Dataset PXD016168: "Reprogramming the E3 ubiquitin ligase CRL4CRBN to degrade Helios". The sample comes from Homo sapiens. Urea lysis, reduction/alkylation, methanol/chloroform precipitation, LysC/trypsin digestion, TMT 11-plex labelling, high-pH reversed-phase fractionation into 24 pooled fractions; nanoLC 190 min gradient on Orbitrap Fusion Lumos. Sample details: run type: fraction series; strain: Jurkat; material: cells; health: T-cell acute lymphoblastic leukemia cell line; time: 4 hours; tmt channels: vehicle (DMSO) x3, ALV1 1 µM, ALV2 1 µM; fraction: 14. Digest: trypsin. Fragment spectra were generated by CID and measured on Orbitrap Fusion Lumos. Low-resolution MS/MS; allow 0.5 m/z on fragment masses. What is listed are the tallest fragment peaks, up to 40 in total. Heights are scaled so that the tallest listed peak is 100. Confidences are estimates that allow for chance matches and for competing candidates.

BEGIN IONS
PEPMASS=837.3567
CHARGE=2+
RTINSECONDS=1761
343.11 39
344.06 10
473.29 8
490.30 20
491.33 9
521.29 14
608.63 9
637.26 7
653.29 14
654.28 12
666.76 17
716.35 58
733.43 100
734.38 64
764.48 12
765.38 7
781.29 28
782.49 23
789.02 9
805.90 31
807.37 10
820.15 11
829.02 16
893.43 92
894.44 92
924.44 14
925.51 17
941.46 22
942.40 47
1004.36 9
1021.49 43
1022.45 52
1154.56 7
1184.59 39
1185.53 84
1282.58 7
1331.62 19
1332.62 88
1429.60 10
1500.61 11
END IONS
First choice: NEVFYQC[Carbamidomethyl]PDQM[Oxidation]AR - confident, 99%
Elemental formula: C70H104N20O24S2 | Calculated monoisotopic mass: 1672.6974 Da | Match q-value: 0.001 | Protein match: F-box only protein 3 (FBXO3, Q9UK99) | Residues: 219-231 | Precursor neutral mass: 1672.699 Da
Assigned peaks: {"521.29": "y4", "733.43": "y6", "893.43": "y7", "1021.49": "y8", "1184.59": "y9", "1331.62": "y10", "666.76": "y10^2", "343.11": "b3", "490.30": "b4", "653.29": "b5", "781.29": "b6", "941.46": "b7", "473.29": "b4-17", "764.48": "b6-17", "924.44": "b7-17", "765.38": "b6-17+i"}